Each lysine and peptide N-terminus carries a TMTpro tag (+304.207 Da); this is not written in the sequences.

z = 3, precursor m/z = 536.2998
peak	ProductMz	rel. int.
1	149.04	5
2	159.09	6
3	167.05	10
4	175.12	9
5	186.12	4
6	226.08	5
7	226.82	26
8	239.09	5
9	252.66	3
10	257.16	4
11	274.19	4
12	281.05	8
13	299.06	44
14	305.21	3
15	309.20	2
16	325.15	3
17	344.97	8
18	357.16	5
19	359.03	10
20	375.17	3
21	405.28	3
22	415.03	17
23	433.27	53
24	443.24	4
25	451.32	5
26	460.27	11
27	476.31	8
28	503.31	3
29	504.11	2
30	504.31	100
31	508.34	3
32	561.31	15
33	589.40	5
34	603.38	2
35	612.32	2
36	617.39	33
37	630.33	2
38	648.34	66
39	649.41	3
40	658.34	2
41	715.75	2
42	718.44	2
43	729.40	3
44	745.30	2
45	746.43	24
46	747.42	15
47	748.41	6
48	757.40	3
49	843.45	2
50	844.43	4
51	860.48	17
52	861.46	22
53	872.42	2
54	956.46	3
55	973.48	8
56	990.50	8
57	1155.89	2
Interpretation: QALENVSTWVR
Match confidence: almost certain
Not ruled out: none
Modified residues: only the fixed ones
Elemental formula: C65[13C]7H116N18[15N]2O21
Calculated mass: 1605.8799 Da
Share of listed intensity explained: 67%
Bond coverage: 10 of 10
Identified fragments:
- 159.09: Imm-W
- 175.12: y1
- 257.16: y2-17
- 274.19: y2
- 305.21: cleaved tag
- 357.16: internal STW-18
- 375.17: internal STW
- 405.28: a1
- 433.27: b1
- 443.24: y3-17
- 460.27: y3
- 476.31: a2
- 504.31: b2
- 561.31: y4
- 589.40: a3
- 617.39: b3
- 630.33: y5-18
- 648.34: y5
- 718.44: a4
- 729.40: b4-17
- 746.43: b4
- 843.45: b5-17
- 844.43: y7-17
- 860.48: b5
- 861.46: y7
- 973.48: y8-17
- 990.50: y8

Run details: Digestion of the proteins employed trypsin. MS used: Orbitrap Fusion Lumos.